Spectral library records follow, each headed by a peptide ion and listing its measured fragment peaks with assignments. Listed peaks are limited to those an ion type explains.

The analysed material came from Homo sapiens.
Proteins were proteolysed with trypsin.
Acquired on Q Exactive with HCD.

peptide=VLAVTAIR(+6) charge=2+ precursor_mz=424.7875
143.118|0.05 <int AV-CO>
157.134|0.07 <int LA-CO>
164.113|0.02 <y1-NH3>
171.113|0.04 <int AV>
173.093|0.01 <int TA>
173.129|0.01 <int VT-CO>
181.139|0.11 <y1>
185.130|0.07 <int LA>
185.165|0.58 <a2>
201.124|0.01 <int VT>
213.160|0.31 <b2>
254.151|0.02 <int AVT-H2O>
272.162|0.02 <int AVT>
277.197|0.04 <y2-NH3>
284.197|0.09 <b3>
286.177|0.01 <int TAI>
294.223|0.01 <y2>
343.199|0.03 <int AVTA>
348.235|0.02 <y3-NH3>
365.261|0.05 <y3>
449.284|0.02 <y4-NH3>
466.309|0.22 <y4>
565.377|0.24 <y5>
618.405|0.01 <y6-H2O>
619.386|0.02 <y6-NH3>
636.414|1.00 <y6>
749.498|0.15 <y7>
Match confidence: 99%

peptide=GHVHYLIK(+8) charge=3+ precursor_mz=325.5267
110.072|0.40 <Imm-H>
136.076|1.00 <Imm-Y>
137.116|0.34 <y1-H2O>
155.127|0.43 <y1>
167.094|0.12 <a2>
195.088|0.25 <b2>
209.140|0.09 <int HV-CO>
237.135|0.09 <int HV>
268.211|0.14 <y2>
277.157|0.07 <int YL>
294.156|0.21 <b3>
341.212|0.08 <y5(2+)>
381.296|0.13 <y3>
390.749|0.06 <y6(2+)>
400.200|0.06 <int VHY>
431.216|0.21 <b4>
594.286|0.07 <b5>
Match confidence: 99%